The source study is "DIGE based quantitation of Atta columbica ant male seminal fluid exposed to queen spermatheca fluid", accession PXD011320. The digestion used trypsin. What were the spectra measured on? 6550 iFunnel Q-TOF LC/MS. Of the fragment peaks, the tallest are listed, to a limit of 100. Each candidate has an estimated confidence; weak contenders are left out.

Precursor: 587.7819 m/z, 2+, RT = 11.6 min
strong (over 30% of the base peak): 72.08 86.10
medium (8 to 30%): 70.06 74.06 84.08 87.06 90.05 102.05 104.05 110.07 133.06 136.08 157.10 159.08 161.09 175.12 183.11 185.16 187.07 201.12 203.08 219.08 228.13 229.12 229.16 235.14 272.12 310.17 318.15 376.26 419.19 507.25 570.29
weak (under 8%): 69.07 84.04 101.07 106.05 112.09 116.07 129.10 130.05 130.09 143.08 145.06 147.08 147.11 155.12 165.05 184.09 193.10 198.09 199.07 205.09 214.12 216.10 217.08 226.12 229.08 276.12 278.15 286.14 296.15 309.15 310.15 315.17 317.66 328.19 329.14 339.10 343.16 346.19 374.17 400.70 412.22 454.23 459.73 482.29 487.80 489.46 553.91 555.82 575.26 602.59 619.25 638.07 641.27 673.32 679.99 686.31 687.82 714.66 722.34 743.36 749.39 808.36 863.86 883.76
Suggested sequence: EVVGSAEAGVDAA [65%]; or none of these [35%]
Fragment assignments: 72.08 [Imm-V], 84.04 [Imm-E-18], 90.05 [y1], 102.05 [a1], 161.09 [y2], 198.09 [GSA-18 internal], 201.12 [a2], 216.10 [GSA internal], 229.12 [b2], 272.12 [AEA internal], 276.12 [y3], 286.14 [VDA internal], 315.17 [VGSA internal], 328.19 [b3], 329.14 [AEAG internal], 343.16 [AGVD internal], 454.23 [b5-18], 743.36 [b8]